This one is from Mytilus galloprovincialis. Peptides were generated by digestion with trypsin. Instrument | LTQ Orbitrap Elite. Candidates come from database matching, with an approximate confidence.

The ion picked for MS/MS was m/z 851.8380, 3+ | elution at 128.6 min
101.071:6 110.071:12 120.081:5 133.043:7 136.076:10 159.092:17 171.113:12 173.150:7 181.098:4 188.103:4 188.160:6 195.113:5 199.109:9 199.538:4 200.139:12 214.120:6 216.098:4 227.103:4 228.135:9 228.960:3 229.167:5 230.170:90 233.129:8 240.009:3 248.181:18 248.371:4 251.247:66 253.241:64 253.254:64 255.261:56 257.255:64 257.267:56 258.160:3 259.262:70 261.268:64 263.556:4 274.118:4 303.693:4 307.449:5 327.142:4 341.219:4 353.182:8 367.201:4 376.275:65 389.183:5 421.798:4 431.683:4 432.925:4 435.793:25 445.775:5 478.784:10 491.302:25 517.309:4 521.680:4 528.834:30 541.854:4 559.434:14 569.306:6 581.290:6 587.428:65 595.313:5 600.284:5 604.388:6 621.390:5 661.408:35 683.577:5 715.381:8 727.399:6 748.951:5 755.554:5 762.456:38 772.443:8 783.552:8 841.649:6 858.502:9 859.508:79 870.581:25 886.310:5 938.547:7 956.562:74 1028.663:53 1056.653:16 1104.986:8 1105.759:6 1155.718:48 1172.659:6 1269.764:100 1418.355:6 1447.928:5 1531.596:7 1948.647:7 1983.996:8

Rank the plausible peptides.
* [+229.1629]-K[+229.1629]PVSWVNINTPPTGLDK[+229.1629], firm, 99%

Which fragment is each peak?
* 376.275 = y1
* 491.302 = y2
* 604.388 = y3
* 661.408 = y4
* 762.456 = y5
* 859.508 = y6
* 956.562 = y7
* 478.784 = y7 2+
* 587.428 = b1
* 783.552 = b3
* 870.581 = b4
* 435.793 = b4 2+
* 1056.653 = b5
* 528.834 = b5 2+
* 1155.718 = b6
* 1269.764 = b7
* 748.951 = b9 2+
* 938.547 = y7-H2O
* 559.434 = a1
* 755.554 = a3
* 1028.663 = a5
* 171.113 = int GL
* 181.098 = int TP-H2O
* 188.103 = int NT-CO
* 195.113 = int PP
* 199.109 = int TP
* 200.139 = int NI-CO
* 214.120 = int VN
* 216.098 = int NT
* 228.135 = int NI
* 274.118 = int SW
* 353.182 = int PPTG
* 569.306 = int PVSWV
* 581.290 = int PPTGLD
* 159.092 = imm W
* 230.170 = whole tag

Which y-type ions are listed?
y1, y2, y3, y4, y5, y6 and y7.

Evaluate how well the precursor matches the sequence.
Against the calculated m/z of 851.8384, the error is -0.5 ppm.